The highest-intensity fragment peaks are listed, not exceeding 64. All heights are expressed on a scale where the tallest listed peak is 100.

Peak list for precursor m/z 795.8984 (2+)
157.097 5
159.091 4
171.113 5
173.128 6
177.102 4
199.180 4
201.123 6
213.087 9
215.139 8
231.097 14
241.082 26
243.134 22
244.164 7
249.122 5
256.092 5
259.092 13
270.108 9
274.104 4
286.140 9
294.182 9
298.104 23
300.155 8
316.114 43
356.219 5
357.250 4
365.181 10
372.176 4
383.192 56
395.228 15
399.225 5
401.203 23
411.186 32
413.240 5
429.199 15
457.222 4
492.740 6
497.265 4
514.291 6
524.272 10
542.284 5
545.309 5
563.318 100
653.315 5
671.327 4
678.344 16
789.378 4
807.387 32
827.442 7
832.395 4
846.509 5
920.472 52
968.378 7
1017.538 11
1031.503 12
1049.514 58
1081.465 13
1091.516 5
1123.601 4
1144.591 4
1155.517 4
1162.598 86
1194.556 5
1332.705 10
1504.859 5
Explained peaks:
int. GI 171.11
int. DP 213.09
int. LE-CO 215.14
a2 231.10
b2-H2O 241.08
int. LE 243.13
int. TF 249.12
b2 259.09
y2 294.18
b3-H2O 298.10
int. EGI 300.16
b3 316.11
int. ILE 356.22
int. ELE 372.18
y3 395.23
a4 401.20
b4-H2O 411.19
int. EGIL 413.24
b4 429.20
a5 514.29
b5-H2O 524.27
b5 542.28
y5-H2O 545.31
y5 563.32
b6-H2O 653.32
b6 671.33
y6 678.34
y7-H2O 789.38
y7 807.39
y8 920.47
y9-H2O 1031.50
y9 1049.51
y10-H2O 1144.59
y10 1162.60
y12 1332.71
Likeliest peptide: EEGILELEDPATFK (confidence 99%)
Elemental formula: C71H111N15O26; Monoisotopic mass: 1589.7825 Da; Share of listed intensity explained: 76%; Backbone bonds with an ion: 10 of 13; Protein: DUF507 family protein (aq_1752, O67633); Precursor neutral mass: 1589.782 Da

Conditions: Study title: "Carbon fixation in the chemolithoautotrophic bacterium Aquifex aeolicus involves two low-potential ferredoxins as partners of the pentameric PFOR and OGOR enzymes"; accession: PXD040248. The sample under study is from Aquifex aeolicus. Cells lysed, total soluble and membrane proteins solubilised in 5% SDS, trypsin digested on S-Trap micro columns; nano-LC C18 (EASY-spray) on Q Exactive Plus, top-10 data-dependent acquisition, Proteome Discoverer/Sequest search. Sample conditions: strain: VF5; material: cells; medium: SME mineral medium with thiosulfate under H2/CO2; time: late exponential phase; extract: total protein extract (5% SDS), S-Trap digestion. The proteins underwent trypsin digestion. The technique used to fragment the peptides was HCD.